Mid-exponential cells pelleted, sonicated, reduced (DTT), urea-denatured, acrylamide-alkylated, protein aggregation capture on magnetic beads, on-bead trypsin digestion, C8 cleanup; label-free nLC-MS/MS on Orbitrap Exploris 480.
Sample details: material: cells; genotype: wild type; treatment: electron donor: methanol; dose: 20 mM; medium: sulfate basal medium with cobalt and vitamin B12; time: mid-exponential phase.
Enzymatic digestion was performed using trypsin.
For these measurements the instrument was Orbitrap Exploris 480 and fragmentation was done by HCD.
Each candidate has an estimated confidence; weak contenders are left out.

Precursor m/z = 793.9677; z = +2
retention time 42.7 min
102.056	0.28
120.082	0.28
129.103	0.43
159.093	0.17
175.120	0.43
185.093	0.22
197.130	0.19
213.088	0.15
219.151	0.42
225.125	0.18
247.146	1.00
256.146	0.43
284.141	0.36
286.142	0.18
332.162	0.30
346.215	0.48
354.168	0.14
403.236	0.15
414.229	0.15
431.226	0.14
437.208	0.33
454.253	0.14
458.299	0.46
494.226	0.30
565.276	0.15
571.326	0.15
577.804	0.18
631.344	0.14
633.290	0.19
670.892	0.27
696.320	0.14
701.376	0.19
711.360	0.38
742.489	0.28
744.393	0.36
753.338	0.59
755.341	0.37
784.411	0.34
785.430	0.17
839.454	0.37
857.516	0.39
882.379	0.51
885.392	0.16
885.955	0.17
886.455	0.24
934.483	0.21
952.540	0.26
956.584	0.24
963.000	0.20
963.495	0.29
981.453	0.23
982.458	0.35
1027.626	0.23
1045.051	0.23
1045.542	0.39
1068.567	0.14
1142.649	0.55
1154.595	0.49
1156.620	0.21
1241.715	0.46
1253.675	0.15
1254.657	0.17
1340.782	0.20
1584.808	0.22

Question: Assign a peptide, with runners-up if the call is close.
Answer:
- VFVVDAVDGVKPLTK (secure)

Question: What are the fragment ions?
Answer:
120.082	imm. F
129.103	y1-H2O
219.151	a2
247.146	b2
286.142	int. VDA
346.215	b3
458.299	y4
631.344	b6
670.892	y13++
742.489	y7
857.516	y8
956.584	y9
1027.626	y10
1142.649	y11
1241.715	y12
1340.782	y13

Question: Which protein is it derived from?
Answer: Elongation factor G (C3Y92_19550, A0A4P6HPS9, Solidesulfovibrio carbinolicus), residues 101 to 115.

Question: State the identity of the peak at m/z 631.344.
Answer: The peak at m/z 631.344 belongs to b6, i.e. the first 6 residues (VFVVDA), charge 1+.

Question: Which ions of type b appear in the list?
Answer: b2, b3 and b6.

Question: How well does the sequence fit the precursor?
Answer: Error +8.1 ppm vs. calculated m/z 793.9612.